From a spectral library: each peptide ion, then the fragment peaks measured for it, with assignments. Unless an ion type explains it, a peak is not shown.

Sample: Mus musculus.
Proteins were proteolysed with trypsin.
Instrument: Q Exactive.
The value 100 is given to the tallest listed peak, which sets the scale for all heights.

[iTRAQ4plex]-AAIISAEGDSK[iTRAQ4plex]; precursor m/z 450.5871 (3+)
```text
* 102.06 -> 20 "imm. E"
* 131.08 -> 9 "internal SA-CO"
* 145.11 -> 65 "tag ion"
* 159.08 -> 7 "internal SA"
* 173.09 -> 6 "internal AE-CO"
* 201.09 -> 7 "internal AE"
* 216.15 -> 9 "b1"
* 259.19 -> 5 "a2"
* 287.18 -> 53 "b2"
* 291.21 -> 45 "y1"
* 360.24 -> 8 "y2-H2O"
* 372.27 -> 33 "a3"
* 378.25 -> 97 "y2"
* 400.27 -> 100 "b3"
* 475.26 -> 5 "y3-H2O"
* 493.27 -> 13 "y3"
* 513.35 -> 27 "b4"
* 550.29 -> 37 "y4"
* 582.37 -> 52 "b5-H2O"
* 600.38 -> 15 "b5"
* 653.41 -> 8 "b6-H2O"
* 661.33 -> 13 "y5-H2O"
* 679.34 -> 9 "y5"
```
Conf.: 99%

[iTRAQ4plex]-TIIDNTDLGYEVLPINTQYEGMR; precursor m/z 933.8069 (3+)
```text
* 136.08 -> 84 "imm. Y"
* 175.12 -> 59 "y1"
* 183.15 -> 22 "internal LP-CO"
* 211.14 -> 11 "internal LP"
* 246.16 -> 14 "b1"
* 293.11 -> 13 "internal YE"
* 359.24 -> 20 "b2"
* 363.18 -> 18 "y3"
* 472.33 -> 22 "b3"
* 587.35 -> 33 "b4"
* 701.40 -> 16 "b5"
* 917.47 -> 79 "b7"
* 998.43 -> 23 "y8"
* 1030.56 -> 24 "b8"
* 1087.58 -> 48 "b9"
* 1208.57 -> 100 "y10"
* 1321.66 -> 15 "y11"
```
Conf.: 99%

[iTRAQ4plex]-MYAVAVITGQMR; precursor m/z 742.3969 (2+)
```text
* 136.08 -> 17 "imm. Y"
* 145.11 -> 38 "tag ion"
* 158.09 -> 13 "y1-NH3"
* 175.12 -> 65 "y1"
* 248.15 -> 20 "a1"
* 276.15 -> 38 "b1"
* 287.13 -> 10 "internal TGQ"
* 289.13 -> 17 "y2-NH3"
* 405.21 -> 13 "internal YAVA"
* 439.21 -> 41 "b2"
* 482.26 -> 18 "a3"
* 491.24 -> 13 "y4"
* 510.25 -> 100 "b3"
* 575.26 -> 13 "y5-NH3"
* 581.32 -> 11 "a4"
* 592.29 -> 19 "y5"
* 609.32 -> 36 "b4"
* 680.36 -> 36 "b5"
* 705.37 -> 36 "y6"
* 804.44 -> 44 "y7"
* 875.48 -> 97 "y8"
* 974.54 -> 56 "y9"
* 1045.58 -> 53 "y10"
* 1208.64 -> 74 "y11"
```
Conf.: 99%

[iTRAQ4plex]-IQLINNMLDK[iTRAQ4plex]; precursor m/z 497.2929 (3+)
```text
* 104.05 -> 20 "imm. M"
* 145.11 -> 11 "tag ion"
* 229.09 -> 8 "internal NN"
* 258.19 -> 8 "b1"
* 291.21 -> 100 "y1"
* 386.25 -> 56 "b2"
* 406.24 -> 64 "y2"
* 471.34 -> 13 "a3"
* 499.34 -> 86 "b3"
* 519.33 -> 65 "y3"
* 612.42 -> 32 "b4"
* 650.37 -> 6 "y4"
* 726.46 -> 29 "b5"
* 823.48 -> 7 "b6-NH3"
* 840.51 -> 20 "b6"
```
Conf.: 99%

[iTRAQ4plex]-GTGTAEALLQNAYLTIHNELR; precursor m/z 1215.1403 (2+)
```text
* 110.07 -> 8 "imm. H"
* 175.12 -> 17 "y1"
* 202.13 -> 11 "b1"
* 252.11 -> 9 "internal HN"
* 275.18 -> 7 "a2"
* 288.20 -> 19 "y2"
* 303.18 -> 11 "b2"
* 360.20 -> 20 "b3"
* 433.25 -> 9 "a4"
* 443.24 -> 43 "b4-H2O"
* 461.25 -> 28 "b4"
* 494.23 -> 7 "internal IHNE"
* 504.29 -> 9 "a5"
* 514.27 -> 21 "b5-H2O"
* 531.29 -> 12 "y4"
* 532.28 -> 37 "b5"
* 633.33 -> 16 "a6"
* 643.32 -> 11 "b6-H2O"
* 651.32 -> 10 "y5-NH3"
* 661.33 -> 91 "b6"
* 668.35 -> 27 "y5"
* 704.37 -> 8 "a7"
* 714.35 -> 12 "b7-H2O"
* 732.36 -> 100 "b7"
* 781.43 -> 11 "y6"
* 817.45 -> 7 "a8"
* 827.44 -> 6 "b8-H2O"
* 845.45 -> 47 "b8"
* 882.48 -> 15 "y7"
* 958.53 -> 11 "b9"
* 995.56 -> 14 "y8"
* 1086.59 -> 7 "b10"
* 1158.62 -> 14 "y9"
* 1229.66 -> 12 "y10"
* 1343.70 -> 15 "y11"
* 1454.74 -> 8 "y12-NH3"
* 1471.76 -> 15 "y12"
* 1584.85 -> 17 "y13"
```
Conf.: 90%